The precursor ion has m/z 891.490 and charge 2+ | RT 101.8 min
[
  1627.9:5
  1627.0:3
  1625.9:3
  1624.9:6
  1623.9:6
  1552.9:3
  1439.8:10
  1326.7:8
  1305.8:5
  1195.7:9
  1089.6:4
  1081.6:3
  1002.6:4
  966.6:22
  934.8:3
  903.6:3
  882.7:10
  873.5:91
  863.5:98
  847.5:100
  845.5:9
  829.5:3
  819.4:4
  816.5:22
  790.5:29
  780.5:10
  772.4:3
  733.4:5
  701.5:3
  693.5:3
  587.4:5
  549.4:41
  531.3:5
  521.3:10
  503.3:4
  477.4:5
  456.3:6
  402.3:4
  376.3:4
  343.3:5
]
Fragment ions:
- 376.3: y1+ +K(+229.16)
- 477.4: y2+ +T
- 693.5: y4+ +SE
- 780.5: y5+ +S
- 966.6: y7+ +SV
- 1081.6: y8+ +D
- 1195.7: y9+ +N
- 1326.7: y10+ +M
- 1439.8: y11+ +L
- 343.3: b1+ +(+229.16)-L
- 456.3: b2+ +L
- 587.4: b3+ +M
- 701.5: b4+ +N
- 816.5: b5+ +D
- 903.6: b6+ +S
- 1002.6: b7+ +V
- 1089.6: b8+ +S
- 1305.8: b10+ +SE
- 882.7: precursor-H2O++
Proposed sequence: (+229.16)-LLMNDSVSSETK(+229.16)
Probability correct: 99%
Alternatives: none close
Chemical formula: C70[13C]8H134N16[15N]2O26S
Calculated mass: 1780.9646 Da
Source protein: AP-4 complex subunit epsilon-1 (AP4E1, Q9UPM8)
Location: 540-551
Observed mass: 1780.965 Da
Order not shown by the fragments: S9-E10

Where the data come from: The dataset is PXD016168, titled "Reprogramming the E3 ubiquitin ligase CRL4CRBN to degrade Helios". Sample from Homo sapiens. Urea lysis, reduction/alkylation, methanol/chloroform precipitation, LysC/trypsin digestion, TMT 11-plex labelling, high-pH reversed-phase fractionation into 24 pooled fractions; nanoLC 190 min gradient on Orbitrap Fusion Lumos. Experimental condition: run type: fraction series; strain: Jurkat; material: cells; health: T-cell acute lymphoblastic leukemia cell line; time: 4 hours; tmt channels: vehicle (DMSO) x3, ALV1 1 µM, ALV2 1 µM; fraction: 13. enzyme=trypsin. Spectra from Orbitrap Fusion Lumos, fragmentation method CID. The fragment scans are low resolution (about ±0.5 m/z).